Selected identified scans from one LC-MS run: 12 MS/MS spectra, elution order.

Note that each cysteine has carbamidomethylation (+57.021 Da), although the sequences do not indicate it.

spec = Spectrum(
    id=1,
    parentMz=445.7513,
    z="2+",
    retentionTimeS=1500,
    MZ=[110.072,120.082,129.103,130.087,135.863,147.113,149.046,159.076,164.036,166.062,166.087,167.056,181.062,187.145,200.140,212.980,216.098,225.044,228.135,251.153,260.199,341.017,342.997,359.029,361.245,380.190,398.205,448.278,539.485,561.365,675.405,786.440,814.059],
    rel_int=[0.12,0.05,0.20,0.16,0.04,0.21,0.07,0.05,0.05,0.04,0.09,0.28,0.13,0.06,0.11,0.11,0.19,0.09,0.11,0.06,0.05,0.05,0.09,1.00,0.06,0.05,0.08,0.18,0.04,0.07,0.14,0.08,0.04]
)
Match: SQNISTIK 99%
Peak labels: 129.103 (y1-H2O), 130.087 (y1-NH3), 147.113 (y1), 216.098 (b2), 260.199 (y2), 361.245 (y3), 448.278 (y4), 561.365 (y5), 675.405 (y6), 786.440 (y7-NH3)

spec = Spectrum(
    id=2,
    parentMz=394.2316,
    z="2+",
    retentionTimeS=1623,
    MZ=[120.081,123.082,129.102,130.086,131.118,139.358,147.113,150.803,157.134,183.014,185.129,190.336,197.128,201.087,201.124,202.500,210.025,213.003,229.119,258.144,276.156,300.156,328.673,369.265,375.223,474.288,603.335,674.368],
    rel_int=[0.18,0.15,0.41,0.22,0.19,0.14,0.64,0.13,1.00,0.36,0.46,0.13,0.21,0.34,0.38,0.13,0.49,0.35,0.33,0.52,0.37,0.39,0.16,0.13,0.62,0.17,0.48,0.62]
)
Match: LAEVVEK 99%
Peak labels: 129.102 (y1-H2O), 130.086 (y1-NH3), 147.113 (y1), 157.134 (a2), 185.129 (b2), 201.087 (internal AE), 201.124 (internal EV-CO), 229.119 (internal EV), 258.144 (y2-H2O), 276.156 (y2), 300.156 (internal AEV), 375.223 (y3), 474.288 (y4), 603.335 (y5), 674.368 (y6)

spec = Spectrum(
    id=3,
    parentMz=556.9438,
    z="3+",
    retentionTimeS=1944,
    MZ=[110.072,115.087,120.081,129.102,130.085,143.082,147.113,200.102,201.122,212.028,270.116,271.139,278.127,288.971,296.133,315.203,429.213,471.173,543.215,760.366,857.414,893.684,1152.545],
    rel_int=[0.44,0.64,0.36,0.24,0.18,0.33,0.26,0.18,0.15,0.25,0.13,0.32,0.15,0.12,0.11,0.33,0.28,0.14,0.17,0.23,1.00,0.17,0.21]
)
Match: AAQFVASHPGEVCPAK 90%
Peak labels: 110.072 (Imm-H), 115.087 (a2), 120.081 (Imm-F), 129.102 (y1-H2O), 130.085 (y1-NH3), 143.082 (b2), 147.113 (y1), 200.102 (internal AQ), 201.122 (y2-NH3), 271.139 (b3), 278.127 (internal ASH-H2O), 296.133 (internal ASH), 315.203 (y3), 429.213 (y8++), 760.366 (y7), 857.414 (y8), 1152.545 (y11)

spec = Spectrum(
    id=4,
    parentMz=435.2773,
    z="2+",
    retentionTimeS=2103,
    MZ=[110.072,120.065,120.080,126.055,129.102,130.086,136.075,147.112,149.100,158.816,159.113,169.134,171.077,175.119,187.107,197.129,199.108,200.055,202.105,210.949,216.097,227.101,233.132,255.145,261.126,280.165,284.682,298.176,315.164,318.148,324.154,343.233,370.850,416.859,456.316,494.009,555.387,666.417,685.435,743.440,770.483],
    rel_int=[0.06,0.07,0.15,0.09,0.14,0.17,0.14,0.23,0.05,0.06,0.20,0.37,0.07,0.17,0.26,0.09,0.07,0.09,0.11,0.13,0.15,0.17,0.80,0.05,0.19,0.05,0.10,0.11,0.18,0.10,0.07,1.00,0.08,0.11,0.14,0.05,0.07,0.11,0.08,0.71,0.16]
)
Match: VSQVIPVK 99%
Peak labels: 129.102 (y1-H2O), 130.086 (y1-NH3), 147.112 (y1), 159.113 (a2), 187.107 (b2), 315.164 (b3), 343.233 (y3), 456.316 (y4), 555.387 (y5), 666.417 (y6-NH3)

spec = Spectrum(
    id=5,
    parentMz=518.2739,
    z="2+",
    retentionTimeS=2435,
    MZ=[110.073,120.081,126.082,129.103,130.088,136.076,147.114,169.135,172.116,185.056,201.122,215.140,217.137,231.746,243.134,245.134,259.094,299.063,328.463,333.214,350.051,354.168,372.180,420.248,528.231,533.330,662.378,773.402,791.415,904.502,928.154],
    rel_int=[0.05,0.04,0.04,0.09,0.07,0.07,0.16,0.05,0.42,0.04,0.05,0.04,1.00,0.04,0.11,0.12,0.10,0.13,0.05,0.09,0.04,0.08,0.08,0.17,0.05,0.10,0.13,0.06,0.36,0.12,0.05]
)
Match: MLEEISSVK 99%
Peak labels: 129.103 (y1-H2O), 130.088 (y1-NH3), 147.114 (y1), 215.140 (internal LE-CO), 217.137 (a2), 243.134 (internal LE), 245.134 (b2), 259.094 (internal EE), 333.214 (y3), 354.168 (internal LEE-H2O), 372.180 (internal LEE), 420.248 (y4), 533.330 (y5), 662.378 (y6), 773.402 (y7-H2O), 791.415 (y7), 904.502 (y8)

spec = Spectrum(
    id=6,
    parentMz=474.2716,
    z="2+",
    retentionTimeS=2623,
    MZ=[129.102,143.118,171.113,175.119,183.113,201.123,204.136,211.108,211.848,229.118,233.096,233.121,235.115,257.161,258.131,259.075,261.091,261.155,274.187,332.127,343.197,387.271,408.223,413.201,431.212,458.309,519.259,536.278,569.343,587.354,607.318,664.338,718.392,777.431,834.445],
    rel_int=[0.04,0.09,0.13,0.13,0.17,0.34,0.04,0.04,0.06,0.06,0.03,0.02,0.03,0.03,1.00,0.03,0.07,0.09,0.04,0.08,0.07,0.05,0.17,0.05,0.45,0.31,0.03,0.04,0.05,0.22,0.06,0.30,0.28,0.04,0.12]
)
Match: LGLGAQFGGK 99%
Peak labels: 129.102 (y1-H2O), 143.118 (a2), 171.113 (b2), 204.136 (y2), 261.155 (y3), 408.223 (y4), 519.259 (y5-NH3), 536.278 (y5), 607.318 (y6), 664.338 (y7), 777.431 (y8), 834.445 (y9)

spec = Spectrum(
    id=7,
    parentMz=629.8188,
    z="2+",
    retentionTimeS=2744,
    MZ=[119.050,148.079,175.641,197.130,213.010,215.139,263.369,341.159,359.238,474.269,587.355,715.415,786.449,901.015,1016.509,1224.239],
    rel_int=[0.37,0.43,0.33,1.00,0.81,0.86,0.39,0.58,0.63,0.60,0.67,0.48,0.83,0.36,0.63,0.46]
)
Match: ELDDAQLDAIR 99%
Peak labels: 215.139 (a2), 359.238 (y3), 474.269 (y4), 587.355 (y5), 715.415 (y6), 786.449 (y7), 1016.509 (y9)

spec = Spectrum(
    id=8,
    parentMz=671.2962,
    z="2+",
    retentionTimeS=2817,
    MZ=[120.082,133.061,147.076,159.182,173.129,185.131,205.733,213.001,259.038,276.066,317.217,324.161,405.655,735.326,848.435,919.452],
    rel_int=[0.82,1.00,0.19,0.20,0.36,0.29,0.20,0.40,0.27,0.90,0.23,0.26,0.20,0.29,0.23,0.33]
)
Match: DCFALECEAVK 99%
Peak labels: 120.082 (Imm-F), 276.066 (b2), 317.217 (y3), 735.326 (y6), 848.435 (y7), 919.452 (y8)

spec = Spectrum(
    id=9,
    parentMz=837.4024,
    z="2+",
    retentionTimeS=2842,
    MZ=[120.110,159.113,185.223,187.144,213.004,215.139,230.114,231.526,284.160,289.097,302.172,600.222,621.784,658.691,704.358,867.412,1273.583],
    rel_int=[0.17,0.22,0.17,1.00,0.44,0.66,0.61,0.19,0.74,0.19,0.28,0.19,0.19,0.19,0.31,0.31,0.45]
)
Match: TLSVGADYYNNDLTK 90%
Peak labels: 187.144 (a2), 215.139 (b2), 284.160 (b3-H2O), 302.172 (b3), 704.358 (y6), 867.412 (y7), 1273.583 (y11)

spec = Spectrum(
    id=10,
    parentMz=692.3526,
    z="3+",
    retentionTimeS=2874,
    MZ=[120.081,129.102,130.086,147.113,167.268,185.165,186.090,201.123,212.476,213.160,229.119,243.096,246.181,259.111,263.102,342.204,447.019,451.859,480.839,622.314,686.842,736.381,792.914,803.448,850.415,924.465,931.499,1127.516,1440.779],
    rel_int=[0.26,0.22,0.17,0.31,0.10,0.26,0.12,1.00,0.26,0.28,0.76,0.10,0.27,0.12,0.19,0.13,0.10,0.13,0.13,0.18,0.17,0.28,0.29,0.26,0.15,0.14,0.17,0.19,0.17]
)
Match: VEFDIVEGDRGEQAANVVK 90%
Peak labels: 120.081 (Imm-F), 129.102 (y1-H2O), 130.086 (y1-NH3), 147.113 (y1), 185.165 (internal IV-CO), 201.123 (a2), 213.160 (internal IV), 229.119 (b2), 246.181 (y2), 263.102 (internal FD), 342.204 (internal IVE), 622.314 (y12++), 686.842 (y13++), 736.381 (y14++), 792.914 (y15++)

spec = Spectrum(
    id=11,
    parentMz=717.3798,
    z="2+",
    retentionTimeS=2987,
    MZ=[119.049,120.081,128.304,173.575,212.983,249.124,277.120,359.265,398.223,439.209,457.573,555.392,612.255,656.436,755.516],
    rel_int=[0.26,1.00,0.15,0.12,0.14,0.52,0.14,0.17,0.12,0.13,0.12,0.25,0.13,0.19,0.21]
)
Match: FEDGTEVTPVVLK 90%
Peak labels: 120.081 (Imm-F), 249.124 (a2), 277.120 (b2), 359.265 (y3), 555.392 (y5), 656.436 (y6), 755.516 (y7)

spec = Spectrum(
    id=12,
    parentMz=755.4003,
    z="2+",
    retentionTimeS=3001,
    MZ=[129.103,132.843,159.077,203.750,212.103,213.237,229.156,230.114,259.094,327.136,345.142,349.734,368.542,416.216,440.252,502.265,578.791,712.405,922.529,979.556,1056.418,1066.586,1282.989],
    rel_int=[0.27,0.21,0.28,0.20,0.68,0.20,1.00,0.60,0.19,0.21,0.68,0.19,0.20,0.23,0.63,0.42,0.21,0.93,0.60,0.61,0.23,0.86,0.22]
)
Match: TGADVSGPIPLPTER 99%
Peak labels: 159.077 (b2), 212.103 (b3-H2O), 230.114 (b3), 327.136 (b4-H2O), 345.142 (b4), 502.265 (y4), 712.405 (y6), 922.529 (y8), 979.556 (y9), 1066.586 (y10)

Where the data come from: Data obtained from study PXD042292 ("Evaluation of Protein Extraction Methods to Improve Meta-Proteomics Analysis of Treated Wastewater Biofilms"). The study compares protein extraction methods for metaproteomics of reclaimed water biofilms. Six methods (B-PER, RIPA, PreOmics, SDS, AllPrep, Urea) were tested on a mixed culture of four bacteria, and the best four were then applied to non-chlorinated and chlorinated treated wastewater effluent biofilms. The proteins had been digested by trypsin. The spectra were recorded on Q Exactive HF.